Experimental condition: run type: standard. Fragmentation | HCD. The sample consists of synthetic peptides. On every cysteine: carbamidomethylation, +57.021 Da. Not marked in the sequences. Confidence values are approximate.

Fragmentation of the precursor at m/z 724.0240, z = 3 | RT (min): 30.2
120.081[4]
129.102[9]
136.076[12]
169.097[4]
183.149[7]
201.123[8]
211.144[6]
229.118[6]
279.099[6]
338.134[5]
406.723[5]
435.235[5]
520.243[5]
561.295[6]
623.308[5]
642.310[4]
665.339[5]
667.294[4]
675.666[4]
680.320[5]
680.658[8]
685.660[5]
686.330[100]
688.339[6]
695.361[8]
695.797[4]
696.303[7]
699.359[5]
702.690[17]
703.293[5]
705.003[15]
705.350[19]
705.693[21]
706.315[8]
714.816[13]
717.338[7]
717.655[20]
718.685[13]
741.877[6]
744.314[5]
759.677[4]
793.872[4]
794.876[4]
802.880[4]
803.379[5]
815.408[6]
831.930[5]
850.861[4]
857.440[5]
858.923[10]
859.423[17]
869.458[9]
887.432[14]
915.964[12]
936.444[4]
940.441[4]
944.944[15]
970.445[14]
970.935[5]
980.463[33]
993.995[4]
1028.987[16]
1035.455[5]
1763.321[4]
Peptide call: LPADGSFSYTYVGPSHRTSK [fairly confident]
Mods: none; Molecular formula: C97H144N26O31; Intensity explained: 46%; Backbone bonds with an ion: 9 of 19; Measured neutral mass: 2169.050 Da; Residues whose order the peaks leave open: S8-V12, P14-K20
Peak identities:
- y7++, 406.72
- y8, 869.46
- y8++, 435.24
- y13++, 741.88
- y14++, 815.41
- y15++, 858.92
- y16++, 887.43
- y17++, 944.94
- y18++, 980.46
- y19++, 1028.99
- y19+++, 686.33
- b2, 211.14
- b7, 688.34
- y1-H2O, 129.10
- y17-NH3++, 936.44
- a2, 183.15
- immonium F, 120.08
- immonium Y, 136.08
- y15++ isotope, 859.42